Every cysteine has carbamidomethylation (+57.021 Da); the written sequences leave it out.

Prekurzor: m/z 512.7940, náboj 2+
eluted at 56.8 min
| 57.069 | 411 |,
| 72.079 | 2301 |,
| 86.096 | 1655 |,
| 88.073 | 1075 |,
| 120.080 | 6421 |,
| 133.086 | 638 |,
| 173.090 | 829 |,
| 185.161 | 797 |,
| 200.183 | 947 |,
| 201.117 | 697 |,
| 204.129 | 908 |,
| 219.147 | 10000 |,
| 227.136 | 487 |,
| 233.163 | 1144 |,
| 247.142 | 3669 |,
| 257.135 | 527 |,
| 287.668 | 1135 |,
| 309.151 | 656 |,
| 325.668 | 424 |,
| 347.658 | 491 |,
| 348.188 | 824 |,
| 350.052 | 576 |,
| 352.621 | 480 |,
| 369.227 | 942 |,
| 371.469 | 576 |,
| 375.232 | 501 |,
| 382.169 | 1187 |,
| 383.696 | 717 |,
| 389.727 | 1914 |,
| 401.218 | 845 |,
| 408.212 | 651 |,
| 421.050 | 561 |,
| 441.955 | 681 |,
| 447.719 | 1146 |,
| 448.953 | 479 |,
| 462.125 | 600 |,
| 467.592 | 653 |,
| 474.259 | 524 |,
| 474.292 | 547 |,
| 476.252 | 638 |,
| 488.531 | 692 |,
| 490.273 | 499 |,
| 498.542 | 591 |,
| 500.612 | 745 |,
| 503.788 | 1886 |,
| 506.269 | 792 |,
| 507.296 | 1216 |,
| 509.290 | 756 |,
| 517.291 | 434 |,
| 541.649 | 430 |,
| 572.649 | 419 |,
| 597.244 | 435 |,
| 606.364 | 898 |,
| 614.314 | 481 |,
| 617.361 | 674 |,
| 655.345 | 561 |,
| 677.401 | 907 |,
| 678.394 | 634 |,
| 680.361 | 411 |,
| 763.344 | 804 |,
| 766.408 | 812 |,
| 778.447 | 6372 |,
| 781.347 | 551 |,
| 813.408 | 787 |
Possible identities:
1. FVTAVVGFGK: confident
Mods: none
Elemental formula: C50H77N11O12
Mass error: -1.8 ppm
Intensity explained: 54%
Protein: 40S ribosomal protein S30 (L484_005479, W9QWZ6)
Neutral mass: 1023.573 Da
Residues whose order the peaks leave open: F1-V2, G7-K10
Peak annotations: 507.296 -> y5, 606.364 -> y6 +V, 677.401 -> y7 +A, 778.447 -> y8 +T, 389.727 -> y8^2, 247.142 -> b2 +FV, 348.188 -> b3 +T, 617.361 -> b6 +AVV, 490.273 -> y5-NH3, 401.218 -> b4-H2O, 219.147 -> a2, 503.788 -> precursor-H2O^2, 173.090 -> internal-TA, 72.079 -> Imm-V, 120.080 -> Imm-F

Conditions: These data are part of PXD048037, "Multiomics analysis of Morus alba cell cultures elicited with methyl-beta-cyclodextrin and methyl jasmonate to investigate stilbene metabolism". The specimen is from Morus alba. The sample: material: suspension culture cells; extract: total protein, phenol extraction, tryptic digest; time: 72 h. The sample was digested using trypsin. Acquisition: CID on 6550 iFunnel Q-TOF LC/MS.